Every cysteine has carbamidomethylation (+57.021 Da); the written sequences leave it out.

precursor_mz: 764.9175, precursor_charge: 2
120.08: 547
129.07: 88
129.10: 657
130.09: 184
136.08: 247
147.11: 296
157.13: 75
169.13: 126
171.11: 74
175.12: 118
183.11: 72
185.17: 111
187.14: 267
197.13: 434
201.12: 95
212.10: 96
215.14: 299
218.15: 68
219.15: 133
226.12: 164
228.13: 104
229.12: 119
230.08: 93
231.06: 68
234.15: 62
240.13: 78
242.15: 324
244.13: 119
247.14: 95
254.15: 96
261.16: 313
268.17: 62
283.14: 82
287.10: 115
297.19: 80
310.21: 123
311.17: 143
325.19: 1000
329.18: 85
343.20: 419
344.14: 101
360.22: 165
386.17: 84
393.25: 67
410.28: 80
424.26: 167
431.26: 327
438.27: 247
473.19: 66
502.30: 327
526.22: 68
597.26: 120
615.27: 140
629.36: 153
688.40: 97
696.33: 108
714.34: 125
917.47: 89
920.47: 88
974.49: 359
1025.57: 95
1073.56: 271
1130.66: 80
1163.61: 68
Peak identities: y1 +K at 147.11; y2 +N at 261.16; y3 +V at 360.22; y4 +A at 431.26; y5 +A at 502.30; y7 +SV at 688.40; y10 +GGD at 917.47; y11 +G at 974.49; y12 +V at 1073.56; b2 +GA at 129.07; b3 +L at 242.15; b4 +T at 343.20; y1-H2O at 129.10; y1-NH3 at 130.09; y2-NH3 at 244.13; b4-H2O at 325.19; b5-H2O at 438.27; VA internal at 171.11; LT-CO internal at 187.14; LT-H2O internal at 197.13; LT internal at 215.14; GGD internal at 230.08; GGGD internal at 287.10; SVAA internal at 329.18
Sequences that fit:
- GALTIVGGGDSVAAVNK (confidence 99%)
PTMs: none; Error: -3.4 ppm; Share of listed intensity explained: 59%; Backbone bonds with an ion: 12 of 16; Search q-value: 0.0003; Species: Treponema denticola; Measured neutral mass: 1527.820 Da; Order taken from the database: G1-A2, G8-D10, S11-V12

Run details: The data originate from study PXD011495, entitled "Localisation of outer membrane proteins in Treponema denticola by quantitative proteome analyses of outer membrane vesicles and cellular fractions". The sample was prepared from Treponema denticola ATCC 35405. Conditions of this sample: strain: ATCC 35405. The protease used was trypsin. Tandem mass spectra were obtained on Q Exactive.